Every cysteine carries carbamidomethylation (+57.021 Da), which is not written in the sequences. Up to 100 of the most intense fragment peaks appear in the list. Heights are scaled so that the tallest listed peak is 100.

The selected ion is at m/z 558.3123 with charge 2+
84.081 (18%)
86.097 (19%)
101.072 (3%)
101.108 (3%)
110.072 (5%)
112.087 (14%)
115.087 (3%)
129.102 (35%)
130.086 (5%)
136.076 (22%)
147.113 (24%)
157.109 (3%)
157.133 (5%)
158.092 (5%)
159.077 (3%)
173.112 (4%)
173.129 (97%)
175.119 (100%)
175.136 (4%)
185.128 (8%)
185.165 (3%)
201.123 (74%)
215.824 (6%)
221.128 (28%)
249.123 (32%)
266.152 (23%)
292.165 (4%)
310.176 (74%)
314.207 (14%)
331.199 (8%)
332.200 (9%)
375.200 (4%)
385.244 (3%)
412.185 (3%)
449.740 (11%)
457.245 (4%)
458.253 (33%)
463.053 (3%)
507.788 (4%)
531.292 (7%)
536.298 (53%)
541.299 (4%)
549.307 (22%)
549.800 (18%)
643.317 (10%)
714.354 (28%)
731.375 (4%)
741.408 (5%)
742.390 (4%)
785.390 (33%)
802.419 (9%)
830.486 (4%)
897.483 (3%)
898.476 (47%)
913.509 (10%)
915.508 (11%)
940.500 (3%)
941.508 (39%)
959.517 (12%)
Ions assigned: immonium L/I 86.097; immonium R-NH3 112.087; y1-H2O 157.109; int(LA-CO) 157.133; y1-NH3 158.092; a2 173.129; y1 175.119; int(LA) 185.128; b2 201.123; b3 314.207; y3 375.200; b4 385.244; y8-NH3++ 449.740; y8++ 458.253; y9++ 507.788; y4 531.292; precursor-H2O++ 549.307; precursor-NH3++ 549.800; y5-NH3 643.317; y6-NH3 714.354; y6 731.375; y7-NH3 785.390; y7 802.419; y8-H2O 897.483; y8-NH3 898.476; a9 913.509; y8 915.508; b9 941.508
Potential peptides:
1. TVLAAERAER - confident, 99%
PTMs: none | Theoretical neutral mass: 1114.6095 Da | Precursor mass error: +0.5 ppm | Bond coverage: 7 of 9 | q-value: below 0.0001 | Protein: ATPase involved in DNA repair (FRAAL0957, Q0RS42) | Species: Frankia alni | Observed mass: 1114.610 Da | Order taken from the database: A5-E6, A8-E9

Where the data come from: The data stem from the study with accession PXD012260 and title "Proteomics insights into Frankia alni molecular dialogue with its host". Source species: Frankia alni ACN14a. Recorded for this sample: strain: ACN14a. Proteins were digested with trypsin. Measured on Q Exactive.